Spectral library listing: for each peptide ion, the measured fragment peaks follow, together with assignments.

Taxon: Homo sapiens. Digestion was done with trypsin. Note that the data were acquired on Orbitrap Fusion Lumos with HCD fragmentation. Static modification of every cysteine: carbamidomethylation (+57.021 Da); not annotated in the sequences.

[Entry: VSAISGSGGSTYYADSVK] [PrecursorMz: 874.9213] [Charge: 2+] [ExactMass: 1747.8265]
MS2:
#1 169.097   7 b2-H2O+
#2 178.251   12
#3 204.086   5
#4 240.134   26 b3-H2O+
#5 258.145   9 b3+
#6 297.156   10
#7 315.166   7
#8 343.234   10 a4+
#9 371.229   6 b4+
#10 373.208   12
#11 408.188   5
#12 416.214   6
#13 426.199   15
#14 444.209   18
#15 460.241   10
#16 519.278   6 y5+
#17 614.279   9
#18 623.304   6
#19 653.320   22
#20 682.341   8 y6+
#21 771.073   7
#22 771.407   16
#23 771.742   13
#24 833.440   12
#25 846.404   4
#26 857.411   4
#27 865.916   11 parent-H2O++
#28 946.450   5 y8+
#29 977.494   7
#30 1033.487   4 y9+
#31 1061.523   6
#32 1064.527   7
#33 1090.506   8 y10+
#34 1147.528   16 y11+
#35 1208.581   8
#36 1234.559   7 y12+
#37 1291.581   21 y13+
#38 1305.633   100
#39 1378.614   40 y14+
#40 1434.674   5
Certainty: confident

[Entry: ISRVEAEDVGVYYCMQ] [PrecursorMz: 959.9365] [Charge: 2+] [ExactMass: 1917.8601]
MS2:
#1 178.253   6
#2 204.086   6
#3 216.080   10
#4 264.083   9 int(CM-CO)
#5 278.117   35 y2+
#6 292.078   12 int(CM)
#7 299.139   8 int(YY-CO)
#8 324.101   11 int(YC)
#9 327.134   5 int(YY)
#10 337.151   5
#11 357.224   5 b3+
#12 396.156   6
#13 438.148   29 y3+
#14 455.142   5 int(YCM)
#15 487.165   16 int(YYC)
#16 585.336   10 b5+
#17 601.211   18 y4+
#18 656.373   5 b6+
#19 764.274   33 y5+
#20 785.415   14 b7+
#21 821.383   5 b14++
#22 886.903   7 b15++
#23 900.443   55 b8+
#24 920.364   15 y7+
#25 950.475   5
#26 950.948   5
#27 999.510   37 b9+
#28 1042.550   11
#29 1056.532   36 b10+
#30 1127.605   40 a11+
#31 1155.601   100 b11+
#32 1290.668   21 a12+
#33 1318.664   56 b12+
#34 1430.718   6
#35 1453.733   18 a13+
#36 1481.728   40 b13+
#37 1550.749   7
#38 1613.763   8 a14+
#39 1641.758   20 b14+
#40 1772.799   9 b15+
Certainty: confident

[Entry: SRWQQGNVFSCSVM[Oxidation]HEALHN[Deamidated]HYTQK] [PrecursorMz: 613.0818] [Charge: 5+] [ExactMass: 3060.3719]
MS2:
#1 178.249   28
#2 227.113   9 b2-NH3+
#3 244.140   11 b2+
#4 343.672   8 b5++
#5 420.691   8 b7-NH3++
#6 429.205   12 b7++
#7 470.226   12 b8-NH3++
#8 478.738   34 b8++
#9 527.234   12
#10 527.485   13
#11 539.281   9 y4+
#12 543.760   8 b9-NH3++
#13 558.278   29 b4+
#14 571.281   9
#15 606.273   8
#16 609.677   15 parent-NH3^5
#17 609.878   22 parent-NH3^5 iso1
#18 610.079   17 parent-NH3^5 iso2
#19 610.278   11 parent-NH3^5 iso3
#20 610.478   8
#21 624.610   12 y15+++
#22 647.950   8
#23 653.291   8
#24 653.621   55 y16+++
#25 676.340   17 y5+
#26 681.313   7 y11-NH3++
#27 686.336   15 b5+
#28 702.315   14
#29 702.644   100 y17+++
#30 735.667   21 y18+++
#31 743.358   15 b6+
#32 773.681   10 y19+++
#33 787.013   9
#34 791.367   13 y6+
#35 792.688   14 y20+++
#36 840.374   8 b7-NH3+
#37 856.395   8 y14++
#38 857.400   44 b7+
#39 956.468   16 b8+
#40 979.926   12 y16++
Certainty: probable